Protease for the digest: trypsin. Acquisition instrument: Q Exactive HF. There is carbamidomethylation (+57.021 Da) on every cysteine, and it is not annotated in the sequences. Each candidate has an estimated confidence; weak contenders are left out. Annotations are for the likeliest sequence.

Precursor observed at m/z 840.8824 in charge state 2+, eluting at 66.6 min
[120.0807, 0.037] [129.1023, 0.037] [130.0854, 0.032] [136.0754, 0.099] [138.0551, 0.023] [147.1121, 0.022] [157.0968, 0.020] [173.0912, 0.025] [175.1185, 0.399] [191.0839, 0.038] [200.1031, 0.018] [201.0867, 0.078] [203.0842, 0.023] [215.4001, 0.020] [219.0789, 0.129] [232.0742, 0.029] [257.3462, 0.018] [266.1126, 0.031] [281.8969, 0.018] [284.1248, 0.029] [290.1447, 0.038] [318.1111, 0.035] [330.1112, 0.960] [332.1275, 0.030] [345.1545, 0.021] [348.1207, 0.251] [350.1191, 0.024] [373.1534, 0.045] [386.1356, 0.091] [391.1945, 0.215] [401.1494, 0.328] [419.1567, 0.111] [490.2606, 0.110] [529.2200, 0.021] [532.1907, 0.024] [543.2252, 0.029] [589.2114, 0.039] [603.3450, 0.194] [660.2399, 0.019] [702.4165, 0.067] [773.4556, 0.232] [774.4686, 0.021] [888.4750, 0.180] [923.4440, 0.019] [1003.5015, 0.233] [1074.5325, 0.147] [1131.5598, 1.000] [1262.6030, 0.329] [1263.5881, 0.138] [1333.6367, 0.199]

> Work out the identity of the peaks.
* 175.12 = y1+ +R
* 290.14 = y2+ +D
* 391.19 = y3+ +T
* 490.26 = y4+ +V
* 603.35 = y5+ +L
* 702.42 = y6+ +V
* 773.46 = y7+ +A
* 888.48 = y8+ +D
* 1003.50 = y9+ +D
* 1074.53 = y10+ +A
* 1131.56 = y11+ +G
* 1262.60 = y12+ +M
* 1333.64 = y13+ +A
* 201.09 = b2+ +EA
* 348.12 = b3+ +M[Oxidation]
* 419.16 = b4+ +A
* 284.12 = b3-CH4SO+
* 330.11 = b3-H2O+
* 401.15 = b4-H2O+
* 532.19 = b5-H2O+
* 543.23 = b6-CH4SO+
* 589.21 = b6-H2O+
* 660.24 = b7-H2O+
* 173.09 = a2+
* 191.08 = internal AM[Oxidation]-CO
* 203.08 = internal AM
* 219.08 = internal AM[Oxidation]
* 350.12 = internal M[Oxidation]AM
* 774.47 = y7+ isotope
* 1263.59 = y12+ isotope

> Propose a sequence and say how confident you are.
EAM[Oxidation]AMGADDAVLVTDR
ID confidence: 99%